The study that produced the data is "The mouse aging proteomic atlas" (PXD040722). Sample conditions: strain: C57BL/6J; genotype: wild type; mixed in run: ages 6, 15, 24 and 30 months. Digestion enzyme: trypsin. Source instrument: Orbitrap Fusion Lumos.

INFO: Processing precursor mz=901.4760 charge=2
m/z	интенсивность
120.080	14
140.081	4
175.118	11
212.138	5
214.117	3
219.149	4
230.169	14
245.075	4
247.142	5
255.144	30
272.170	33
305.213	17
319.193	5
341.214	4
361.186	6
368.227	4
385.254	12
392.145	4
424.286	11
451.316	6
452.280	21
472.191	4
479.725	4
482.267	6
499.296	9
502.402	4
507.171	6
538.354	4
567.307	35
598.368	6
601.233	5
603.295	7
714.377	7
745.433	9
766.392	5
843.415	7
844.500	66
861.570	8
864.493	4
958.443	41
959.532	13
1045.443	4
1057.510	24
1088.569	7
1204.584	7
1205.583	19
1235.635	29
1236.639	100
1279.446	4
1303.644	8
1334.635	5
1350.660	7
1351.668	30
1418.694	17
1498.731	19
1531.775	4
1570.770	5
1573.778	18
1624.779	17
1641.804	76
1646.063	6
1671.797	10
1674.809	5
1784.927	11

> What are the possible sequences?
1. (+304.21)-FDFEDVFVNIPR [secure, 99%]

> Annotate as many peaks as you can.
844.50 [y7], 958.44 [b5], 567.31 [b2], 272.17 [y2], 255.14 [y2-17], 1235.64 [y10], 1057.51 [b6], 452.28 [b1], 305.21 [cleaved tag], 120.08 [imm F], 959.53 [y8], 385.25 [y3], 175.12 [y1], 424.29 [a1], 499.30 [y4], 745.43 [y6], 1303.64 [b8], 1204.58 [b7], 1350.66 [y11], 1088.57 [y9], 843.42 [b4], 714.38 [b3], 507.17 [int DFED], 361.19 [int FVN], 482.27 [y4-17], 598.37 [y5], 247.14 [int VF], 392.15 [int DFE], 219.15 [int VF-28], 368.23 [y3-17], 245.08 [int ED], 214.12 [int VN]

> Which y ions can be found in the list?
y1, y2, y3, y4, y5, y6, y7, y8, y9, y10 and y11.

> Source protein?
NADH dehydrogenase [ubiquinone] 1 alpha subcomplex subunit 9, mitochondrial (Ndufa9, Q9DC69), residues 139 to 150.